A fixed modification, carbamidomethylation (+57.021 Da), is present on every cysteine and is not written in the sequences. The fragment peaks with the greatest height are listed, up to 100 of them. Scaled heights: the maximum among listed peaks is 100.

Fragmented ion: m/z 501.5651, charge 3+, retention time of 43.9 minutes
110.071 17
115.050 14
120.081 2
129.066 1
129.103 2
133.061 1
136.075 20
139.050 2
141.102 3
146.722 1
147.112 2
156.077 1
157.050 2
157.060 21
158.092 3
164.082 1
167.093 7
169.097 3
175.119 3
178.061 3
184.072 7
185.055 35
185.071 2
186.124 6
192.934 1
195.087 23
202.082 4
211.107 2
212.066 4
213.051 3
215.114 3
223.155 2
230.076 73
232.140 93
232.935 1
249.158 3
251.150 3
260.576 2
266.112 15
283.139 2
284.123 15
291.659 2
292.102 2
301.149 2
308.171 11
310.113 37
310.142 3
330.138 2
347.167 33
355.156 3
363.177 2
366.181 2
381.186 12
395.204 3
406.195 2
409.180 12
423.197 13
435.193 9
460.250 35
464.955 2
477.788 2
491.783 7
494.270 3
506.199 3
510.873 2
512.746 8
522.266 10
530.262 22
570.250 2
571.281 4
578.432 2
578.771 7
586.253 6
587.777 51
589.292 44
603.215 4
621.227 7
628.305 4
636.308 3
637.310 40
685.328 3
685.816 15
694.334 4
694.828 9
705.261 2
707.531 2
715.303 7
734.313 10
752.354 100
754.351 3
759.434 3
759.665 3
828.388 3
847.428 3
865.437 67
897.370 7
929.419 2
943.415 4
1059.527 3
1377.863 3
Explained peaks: 752.354 [y(6)], 232.140 [y(2)], 230.076 [b(2)], 865.437 [y(7)], 587.777 [y(10)^2], 589.292 [y(5)], 637.310 [y(11)^2], 310.113 [int(DGH)], 460.250 [y(4)], 347.167 [y(3)], 195.087 [int(GH)], 530.262 [y(9)^2], 136.075 [immonium Y], 110.071 [immonium H], 685.816 [y(12)-18^2], 423.197 [int(DGHL)], 409.180 [int(VDGH)], 308.171 [int(GHL)], 734.313 [b(7)-17], 694.828 [y(12)^2], 167.093 [int(GH-28)], 621.227 [b(6)-17], 578.771 [b(10)^2], 897.370 [b(8)-17], 212.066 [b(2)-18], 628.305 [y(11)-18^2], 571.281 [y(5)-18], 202.082 [a(2)], 1059.527 [y(9)], 215.114 [y(2)-17], 847.428 [y(7)-18], 251.150 [int(HL)], 175.119 [y(1)], 158.092 [y(1)-17], 213.051 [b(2)-17], 570.250 [b(10)-17^2], 223.155 [int(HL-28)], 301.149 [a(3)], 330.138 [y(3)-17], 406.195 [int(LYE)]
Sequence: NN[Deamidated]VDGHLYELDGR - high; alternatively N[Deamidated]NVDGHLYELDGR - very low
Elemental formula: C63H95N19O24 | Calculated monoisotopic mass: 1501.6797 Da | Precursor error: -4.2 ppm | Protein's organism: Homo sapiens | Order not fixed by the main ion series: G5-H6

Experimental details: Sample species: Homo sapiens. The technique used to fragment the peptides was HCD.